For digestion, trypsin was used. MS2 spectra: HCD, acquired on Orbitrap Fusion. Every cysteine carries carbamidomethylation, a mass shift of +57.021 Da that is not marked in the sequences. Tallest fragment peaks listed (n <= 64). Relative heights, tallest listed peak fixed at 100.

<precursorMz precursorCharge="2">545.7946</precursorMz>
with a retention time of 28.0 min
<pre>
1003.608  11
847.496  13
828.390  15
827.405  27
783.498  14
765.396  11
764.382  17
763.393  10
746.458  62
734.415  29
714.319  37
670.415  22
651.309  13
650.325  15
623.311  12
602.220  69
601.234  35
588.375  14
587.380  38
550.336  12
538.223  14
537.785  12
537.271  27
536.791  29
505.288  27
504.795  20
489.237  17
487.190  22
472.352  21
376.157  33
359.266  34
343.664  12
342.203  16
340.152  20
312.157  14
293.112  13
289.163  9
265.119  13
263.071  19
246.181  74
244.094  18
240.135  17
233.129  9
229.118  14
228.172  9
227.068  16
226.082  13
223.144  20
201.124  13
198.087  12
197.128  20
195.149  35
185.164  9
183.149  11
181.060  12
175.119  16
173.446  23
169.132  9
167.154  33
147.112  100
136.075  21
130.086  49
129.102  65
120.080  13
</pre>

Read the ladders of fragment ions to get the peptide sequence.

A neutral mass of 1089.575 Da follows from the precursor at m/z 545.7946 with charge 2+.

y ladder from the C-terminus, baseline water + proton = 19.018:
y1 147.112: +128.094 = K
y2 246.181: +99.069 = V
y3 359.266: +113.085 = L/I
y4 472.352: +113.086 = L/I
y5 587.380: +115.028 = D
y6 734.415: +147.035 = M(+15.99)
y7 847.496: +113.081 = L/I
Last y -> MH+ (whole peptide): 243.09 = a gap that may be D + Q, or E + N, or G + W (this step gives no order)

What the steps support is {243.09}LM(+15.99)DLLVK; they leave the rest open. L stands for leucine or isoleucine, which have the same mass.

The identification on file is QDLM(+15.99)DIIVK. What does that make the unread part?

The gap of 243.09 is QD, calculated 243.086.
Peptide mass: 1089.574 Da (calculated).

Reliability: firm
Peak assignments: y1 = 147.112; y2 = 246.181; b5-NH3 = 602.220; y1-H2O = 129.102; y1-NH3 = 130.086; y5 = 587.380; b6-H2O = 714.319; b5-H2O = 601.234; y3 = 359.266; int. DLM(+15.99) = 376.157; y6 = 734.415; precursor-H2O²⁺ = 536.791; b7-H2O = 827.405; y6-CH4SO = 670.415; b4-NH3 = 487.190; y4 = 472.352; b3-NH3 = 340.152; int. M(+15.99)D = 263.071; b2 = 244.094; int. LM(+15.99)DI = 489.237; int. DII = 342.203; b2-NH3 = 227.068; b7-NH3 = 828.390; int. DL = 229.118; y7-CH4SO = 783.498; int. DL-CO = 201.124; y7 = 847.496; b2-H2O = 226.082; y2-H2O = 228.172